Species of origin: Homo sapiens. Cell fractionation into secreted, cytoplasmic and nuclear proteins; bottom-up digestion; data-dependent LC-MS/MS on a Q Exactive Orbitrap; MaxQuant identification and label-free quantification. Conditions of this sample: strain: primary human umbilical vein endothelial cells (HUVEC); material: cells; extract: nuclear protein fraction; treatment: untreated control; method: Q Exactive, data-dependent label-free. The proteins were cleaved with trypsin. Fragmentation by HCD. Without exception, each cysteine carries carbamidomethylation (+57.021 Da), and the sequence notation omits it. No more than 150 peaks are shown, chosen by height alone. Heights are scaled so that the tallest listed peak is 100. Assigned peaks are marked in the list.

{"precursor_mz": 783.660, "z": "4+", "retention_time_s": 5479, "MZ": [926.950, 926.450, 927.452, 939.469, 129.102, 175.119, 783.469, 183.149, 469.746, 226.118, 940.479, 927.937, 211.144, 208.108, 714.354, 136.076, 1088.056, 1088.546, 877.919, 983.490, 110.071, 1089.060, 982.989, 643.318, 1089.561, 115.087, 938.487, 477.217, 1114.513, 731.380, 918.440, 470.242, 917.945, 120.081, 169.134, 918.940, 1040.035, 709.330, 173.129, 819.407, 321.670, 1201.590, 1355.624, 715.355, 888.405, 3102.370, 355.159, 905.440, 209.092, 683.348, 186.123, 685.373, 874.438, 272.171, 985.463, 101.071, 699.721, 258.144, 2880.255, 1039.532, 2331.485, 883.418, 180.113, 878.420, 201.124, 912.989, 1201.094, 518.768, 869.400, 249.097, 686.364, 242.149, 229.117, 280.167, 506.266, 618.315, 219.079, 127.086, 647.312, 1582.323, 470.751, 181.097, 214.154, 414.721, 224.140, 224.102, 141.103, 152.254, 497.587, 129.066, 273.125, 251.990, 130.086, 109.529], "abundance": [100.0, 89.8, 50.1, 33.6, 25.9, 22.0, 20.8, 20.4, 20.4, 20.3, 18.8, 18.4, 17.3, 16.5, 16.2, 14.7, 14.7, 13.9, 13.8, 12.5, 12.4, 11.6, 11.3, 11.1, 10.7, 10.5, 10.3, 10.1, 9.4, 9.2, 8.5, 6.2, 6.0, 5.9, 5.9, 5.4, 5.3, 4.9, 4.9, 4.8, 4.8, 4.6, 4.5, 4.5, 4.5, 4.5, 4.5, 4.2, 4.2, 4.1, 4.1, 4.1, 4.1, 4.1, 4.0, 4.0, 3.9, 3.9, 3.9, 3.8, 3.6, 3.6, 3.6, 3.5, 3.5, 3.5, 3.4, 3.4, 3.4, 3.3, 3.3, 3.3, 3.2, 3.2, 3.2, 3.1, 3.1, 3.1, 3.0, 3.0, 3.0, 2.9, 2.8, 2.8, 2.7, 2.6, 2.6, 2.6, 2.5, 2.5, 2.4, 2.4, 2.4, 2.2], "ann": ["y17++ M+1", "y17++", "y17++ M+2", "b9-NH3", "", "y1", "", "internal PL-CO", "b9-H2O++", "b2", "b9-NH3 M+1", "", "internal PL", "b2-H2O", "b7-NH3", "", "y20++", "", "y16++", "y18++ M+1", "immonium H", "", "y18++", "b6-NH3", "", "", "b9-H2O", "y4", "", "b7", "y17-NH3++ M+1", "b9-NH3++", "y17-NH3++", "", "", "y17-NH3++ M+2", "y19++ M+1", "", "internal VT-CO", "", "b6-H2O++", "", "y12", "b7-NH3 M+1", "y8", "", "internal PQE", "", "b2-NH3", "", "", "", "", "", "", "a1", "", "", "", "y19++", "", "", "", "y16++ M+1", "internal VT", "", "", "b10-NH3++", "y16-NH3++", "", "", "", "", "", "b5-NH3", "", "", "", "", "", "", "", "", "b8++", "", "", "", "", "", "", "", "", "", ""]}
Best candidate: QPPVTHAPQPLLPGSVRPLPCGPQEAACR with an M+1 precursor (0.90)
Monoisotopic mass: 3129.5964 Da; Matched intensity: 68%; Bonds covered: 12 of 28; From protein: Basement membrane-specific heparan sulfate proteoglycan core protein (HSPG2, P98160); Protein positions: 265-293; Observed mass: 3130.611 Da (M+1 peak)